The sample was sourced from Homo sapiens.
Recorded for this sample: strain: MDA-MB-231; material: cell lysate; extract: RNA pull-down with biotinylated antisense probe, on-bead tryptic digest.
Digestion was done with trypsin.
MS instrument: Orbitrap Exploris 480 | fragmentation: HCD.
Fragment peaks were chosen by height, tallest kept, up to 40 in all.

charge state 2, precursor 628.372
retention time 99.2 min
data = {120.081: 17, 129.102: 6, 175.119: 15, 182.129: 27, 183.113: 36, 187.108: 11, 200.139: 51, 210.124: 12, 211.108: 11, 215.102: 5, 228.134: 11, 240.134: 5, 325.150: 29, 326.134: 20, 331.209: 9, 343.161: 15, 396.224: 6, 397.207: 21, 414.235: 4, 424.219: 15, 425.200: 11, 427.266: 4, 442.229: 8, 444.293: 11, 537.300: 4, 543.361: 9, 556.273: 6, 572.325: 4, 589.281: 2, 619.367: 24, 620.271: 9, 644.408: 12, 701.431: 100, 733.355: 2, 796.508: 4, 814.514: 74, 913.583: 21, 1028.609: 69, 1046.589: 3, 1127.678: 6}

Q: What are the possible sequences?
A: QVDVLGTVIGVR
How sure: 0.99

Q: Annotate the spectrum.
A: y1 (175.119), int VD-28 (187.108), a2 (200.139), b2-18 (210.124), b2-17 (211.108), int VD (215.102), b2 (228.134), b3-18 (325.150), b3-17 (326.134), y3 (331.209), b3 (343.161), a4 (414.235), b4-18 (424.219), b4-17 (425.200), y4-17 (427.266), b4 (442.229), y4 (444.293), b5-18 (537.300), y5 (543.361), precursor-18(2+) (619.367), y6 (644.408), y7 (701.431), y8-18 (796.508), y8 (814.514), y9 (913.583), y10 (1028.609), y11 (1127.678)

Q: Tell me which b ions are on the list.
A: b2, b3 and b4.